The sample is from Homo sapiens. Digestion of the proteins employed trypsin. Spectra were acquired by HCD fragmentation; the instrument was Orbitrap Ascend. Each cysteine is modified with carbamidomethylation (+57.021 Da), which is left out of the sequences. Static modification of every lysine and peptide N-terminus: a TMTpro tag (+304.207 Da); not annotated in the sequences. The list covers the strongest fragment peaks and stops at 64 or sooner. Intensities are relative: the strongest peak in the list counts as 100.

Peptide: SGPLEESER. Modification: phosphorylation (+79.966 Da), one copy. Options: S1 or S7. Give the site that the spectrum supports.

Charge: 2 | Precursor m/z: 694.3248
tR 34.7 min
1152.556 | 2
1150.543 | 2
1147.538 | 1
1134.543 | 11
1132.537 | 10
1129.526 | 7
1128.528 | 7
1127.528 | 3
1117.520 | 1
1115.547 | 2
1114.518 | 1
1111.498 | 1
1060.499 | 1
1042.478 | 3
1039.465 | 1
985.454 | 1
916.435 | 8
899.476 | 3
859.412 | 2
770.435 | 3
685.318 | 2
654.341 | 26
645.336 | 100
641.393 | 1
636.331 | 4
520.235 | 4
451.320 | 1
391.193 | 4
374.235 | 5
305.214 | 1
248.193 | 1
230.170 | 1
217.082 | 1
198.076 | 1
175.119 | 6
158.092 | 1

S[+79.9663]GPLEESER, modified at S1. Localization to S1 is in line with y3 at 391.193, y4 at 520.235 and y8 at 916.435; localization to S7 is not.

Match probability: 99%
Identified fragments: 175.119 [y1]; 391.193 [y3]; 520.235 [y4]; 859.412 [y7]; 916.435 [y8]; 158.092 [y1-NH3]; 641.393 [b4-H3PO4]; 770.435 [b5-H3PO4]; 899.476 [b6-H3PO4]; 1115.547 [b8-H3PO4]; 645.336 [precursor-H3PO4++]; 685.318 [precursor-H2O++]; 217.082 [internal-ES]; 305.214 [intact tag]